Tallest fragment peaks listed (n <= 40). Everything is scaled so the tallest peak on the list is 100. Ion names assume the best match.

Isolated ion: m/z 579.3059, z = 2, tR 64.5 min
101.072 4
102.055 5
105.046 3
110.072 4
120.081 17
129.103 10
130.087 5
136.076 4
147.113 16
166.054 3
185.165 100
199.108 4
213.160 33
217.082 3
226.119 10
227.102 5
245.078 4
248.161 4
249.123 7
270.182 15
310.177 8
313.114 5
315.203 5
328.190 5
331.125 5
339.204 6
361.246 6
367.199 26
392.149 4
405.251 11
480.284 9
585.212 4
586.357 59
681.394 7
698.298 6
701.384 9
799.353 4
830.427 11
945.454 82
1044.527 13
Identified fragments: 147.113: y1 | 248.161: y2 | 361.246: y3 | 586.357: y5 | 701.384: y6 | 830.427: y7 | 945.454: y8 | 1044.527: y9 | 213.160: b2 | 328.190: b3 | 129.103: y1-H2O | 130.087: y1-NH3 | 310.177: b3-H2O | 185.165: a2 | 217.082: internal DE-CO | 226.119: internal PQ | 245.078: internal DE | 339.204: internal PQL | 101.072: imm. Q | 102.055: imm. E
Assignment: LVDEDPQLTK
Conf.: 0.99
PTMs: none | Chemical formula: C50H84N12O19 | Precursor mass error: -0.3 ppm | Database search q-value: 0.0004 | Organism: Gallus gallus | Observed mass: 1156.597 Da

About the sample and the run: Protease for the digest: trypsin. The peptide ions were fragmented by HCD; the mass spectrometer was Q Exactive.